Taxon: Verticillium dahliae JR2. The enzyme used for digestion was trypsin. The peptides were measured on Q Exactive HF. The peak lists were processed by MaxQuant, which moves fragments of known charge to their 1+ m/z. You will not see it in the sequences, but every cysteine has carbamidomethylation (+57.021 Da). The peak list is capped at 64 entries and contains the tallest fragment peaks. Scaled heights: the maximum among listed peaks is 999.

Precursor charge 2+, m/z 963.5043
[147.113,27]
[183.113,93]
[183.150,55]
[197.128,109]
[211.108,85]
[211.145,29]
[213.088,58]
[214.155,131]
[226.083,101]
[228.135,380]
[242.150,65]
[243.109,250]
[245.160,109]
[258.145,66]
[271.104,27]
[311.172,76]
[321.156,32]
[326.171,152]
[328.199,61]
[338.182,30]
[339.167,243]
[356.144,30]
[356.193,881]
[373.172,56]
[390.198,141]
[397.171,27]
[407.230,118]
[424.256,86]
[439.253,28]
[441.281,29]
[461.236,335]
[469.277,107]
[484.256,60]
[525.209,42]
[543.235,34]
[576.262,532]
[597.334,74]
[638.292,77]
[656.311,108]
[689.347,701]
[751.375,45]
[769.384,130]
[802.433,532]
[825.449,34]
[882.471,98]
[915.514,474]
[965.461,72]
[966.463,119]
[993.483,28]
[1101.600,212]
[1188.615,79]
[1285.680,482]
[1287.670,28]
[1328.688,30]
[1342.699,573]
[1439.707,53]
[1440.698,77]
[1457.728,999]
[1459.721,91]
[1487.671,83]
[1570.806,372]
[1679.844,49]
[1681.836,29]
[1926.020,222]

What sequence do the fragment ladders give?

Precursor: m/z 963.5043; charge: 2+; neutral mass: 1924.994 Da.

y-ion ladder, read starting at the C-terminus, from H2O plus a proton (19.018):
y1 147.113: +128.095 = K
y3 390.198: +243.085 = a gap that fits D + Q, or E + N, or G + W (order open)
y4 461.236: +71.038 = A
y5 576.262: +115.026 = D
y6 689.347: +113.085 = L/I
y7 802.433: +113.086 = L/I
y8 915.514: +113.081 = L/I
y9 1101.600: +186.086 = W
y11 1285.680: +184.080 = a gap that fits P + S (order open)
y12 1342.699: +57.019 = G
y13 1457.728: +115.029 = a gap consistent with D
y14 1570.806: +113.078 = L/I
Interval from the last y ion to the full peptide (MH+): 355.20 = an unread stretch

We read the b series from the N-terminus, starting from a proton (1.007):
b2 228.135: +227.128 = a gap that fits A + R, or L/I + N, or Q + V (order open)
b3 356.193: +128.058 = Q
b4 469.277: +113.084 = L/I

That gives [gap 227.128]QL[gap 115.029]G[gap 184.080]WLLLDA[gap 243.085]K; these steps do not settle the rest. L = Leu or Ile.

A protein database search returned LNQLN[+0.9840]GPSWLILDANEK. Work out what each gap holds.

- LN: calculated 227.127, observed 227.128
- N[+0.9840]: calculated 115.027, observed 115.029
- PS: calculated 184.085, observed 184.080
- NE: calculated 243.086, observed 243.085
Its calculated mass is 1924.989 Da, and the precursor gives 1924.994.

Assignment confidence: firm, 99%
Marked peaks: y1+ at 147.113; b2-NH3+ at 211.108; int. QL-CO at 214.155; b2+ at 228.135; int. QL at 242.150; int. NQ at 243.109; y2-H2O+ at 258.145; a3+ at 328.199; b3-H2O+ at 338.182; b3-NH3+ at 339.167; b3+ at 356.193; y3-NH3+ at 373.172; y3+ at 390.198; a4+ at 441.281; y4+ at 461.236; b4+ at 469.277; int. PSWL at 484.256; y5+ at 576.262; y6+ at 689.347; y7+ at 802.433; y8+ at 915.514; b9-H2O+ at 993.483; y9+ at 1101.600; y11+ at 1285.680; y12+ at 1342.699; y13-H2O+ at 1439.707; y13-NH3+ at 1440.698; y13+ at 1457.728; y14+ at 1570.806; y15-NH3+ at 1681.836